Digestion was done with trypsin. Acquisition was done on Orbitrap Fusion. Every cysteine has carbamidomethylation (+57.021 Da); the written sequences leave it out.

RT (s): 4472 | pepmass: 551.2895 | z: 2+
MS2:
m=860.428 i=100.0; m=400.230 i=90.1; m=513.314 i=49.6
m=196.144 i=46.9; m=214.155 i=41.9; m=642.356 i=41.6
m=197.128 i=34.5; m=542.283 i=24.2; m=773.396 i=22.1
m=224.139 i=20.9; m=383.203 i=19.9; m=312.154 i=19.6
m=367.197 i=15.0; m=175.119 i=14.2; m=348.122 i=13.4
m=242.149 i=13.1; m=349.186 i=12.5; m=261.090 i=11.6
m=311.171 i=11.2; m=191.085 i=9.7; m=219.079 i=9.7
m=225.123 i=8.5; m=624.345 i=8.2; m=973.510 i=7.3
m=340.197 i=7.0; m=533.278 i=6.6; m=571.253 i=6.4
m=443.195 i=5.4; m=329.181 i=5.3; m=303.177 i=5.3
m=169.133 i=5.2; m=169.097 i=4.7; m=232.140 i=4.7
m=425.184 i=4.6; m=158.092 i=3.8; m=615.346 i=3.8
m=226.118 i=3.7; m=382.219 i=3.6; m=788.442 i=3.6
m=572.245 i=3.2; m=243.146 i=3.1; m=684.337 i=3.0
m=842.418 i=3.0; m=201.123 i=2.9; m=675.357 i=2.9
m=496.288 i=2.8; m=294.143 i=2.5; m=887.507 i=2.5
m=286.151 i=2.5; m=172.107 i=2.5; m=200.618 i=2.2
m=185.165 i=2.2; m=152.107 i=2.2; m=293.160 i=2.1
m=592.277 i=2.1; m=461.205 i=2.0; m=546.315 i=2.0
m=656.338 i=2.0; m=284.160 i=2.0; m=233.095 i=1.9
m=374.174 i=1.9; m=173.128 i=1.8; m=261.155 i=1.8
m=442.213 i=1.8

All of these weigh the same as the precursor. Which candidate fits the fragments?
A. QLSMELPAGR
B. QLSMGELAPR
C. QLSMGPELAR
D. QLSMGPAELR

Choice A (QLSMELPAGR). b and y ions matched to peaks: 11 for A, 7 for B, 7 for C and 7 for D.

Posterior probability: 0.99
Assignments: y8 860.428, y4 400.230, y5 513.314, a2 214.155, y6 642.356, prec-H2O²⁺ 542.283, y7 773.396, b2-H2O 224.139, y4-NH3 383.203, b3-NH3 312.154, y1 175.119, int. SME 348.122, b2 242.149, int. ME 261.090, b3-H2O 311.171, int. SM-CO 191.085, int. SM 219.079, b2-NH3 225.123, y6-H2O 624.345, y9 973.510, b5-H2O 571.253, b4-NH3 443.195, b3 329.181, y3 303.177, int. PA 169.097, y2 232.140, y1-NH3 158.092, int. PAG 226.118, y4-H2O 382.219, b6-H2O 684.337, y8-H2O 842.418, int. LS 201.123, y5-NH3 496.288, y3-NH3 286.151, int. LSME 461.205, int. ME-CO 233.095, int. MEL 374.174, int. LS-CO 173.128, b4-H2O 442.213